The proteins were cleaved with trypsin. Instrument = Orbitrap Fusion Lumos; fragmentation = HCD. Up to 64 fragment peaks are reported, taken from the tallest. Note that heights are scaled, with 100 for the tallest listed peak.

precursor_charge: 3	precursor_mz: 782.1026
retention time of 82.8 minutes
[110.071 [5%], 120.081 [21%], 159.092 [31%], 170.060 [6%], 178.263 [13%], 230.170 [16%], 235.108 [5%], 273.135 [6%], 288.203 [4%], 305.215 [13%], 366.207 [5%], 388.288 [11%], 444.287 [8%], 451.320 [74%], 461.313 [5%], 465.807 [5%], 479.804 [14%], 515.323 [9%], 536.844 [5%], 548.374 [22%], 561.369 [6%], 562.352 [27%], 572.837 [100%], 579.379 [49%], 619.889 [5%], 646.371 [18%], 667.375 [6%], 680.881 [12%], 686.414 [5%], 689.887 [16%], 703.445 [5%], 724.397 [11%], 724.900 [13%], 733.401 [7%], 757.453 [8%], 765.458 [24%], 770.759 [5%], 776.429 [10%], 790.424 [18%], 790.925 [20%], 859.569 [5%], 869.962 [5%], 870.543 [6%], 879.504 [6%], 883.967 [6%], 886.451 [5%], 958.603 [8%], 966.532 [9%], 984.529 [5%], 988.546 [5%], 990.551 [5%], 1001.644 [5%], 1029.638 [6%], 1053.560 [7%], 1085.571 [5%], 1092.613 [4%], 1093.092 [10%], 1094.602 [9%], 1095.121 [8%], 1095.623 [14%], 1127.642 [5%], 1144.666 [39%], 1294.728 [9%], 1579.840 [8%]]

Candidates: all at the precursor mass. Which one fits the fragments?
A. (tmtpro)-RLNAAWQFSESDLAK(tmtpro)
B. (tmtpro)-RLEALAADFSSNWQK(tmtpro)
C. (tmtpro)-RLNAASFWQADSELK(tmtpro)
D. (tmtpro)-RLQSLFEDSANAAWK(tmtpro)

B, which is (tmtpro)-RLEALAADFSSNWQK(tmtpro).

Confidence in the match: high
Fragment annotation: 451.320 y1 | 579.379 y2 | 765.458 y3 | 879.504 y4 | 966.532 y5 | 1053.560 y6 | 461.313 b1 | 703.445 b3 | 444.287 b5++ | 958.603 b6 | 479.804 b6++ | 1029.638 b7 | 515.323 b7++ | 1144.666 b8 | 572.837 b8++ | 646.371 b9++ | 689.887 b10++ | 733.401 b11++ | 1579.840 b12 | 790.424 b12++ | 561.369 y2-H2O | 562.352 y2-NH3 | 686.414 b3-NH3 | 757.453 b4-NH3 | 870.543 b5-NH3 | 1127.642 b8-NH3 | 680.881 b10-H2O++ | 724.397 b11-H2O++ | 1001.644 a7 | 776.429 parent-NH3+++ | 235.108 FS internal | 120.081 immonium F | 159.092 immonium W | 305.215 whole tag | 724.900 b11-H2O++ iso1 | 790.925 b12++ iso1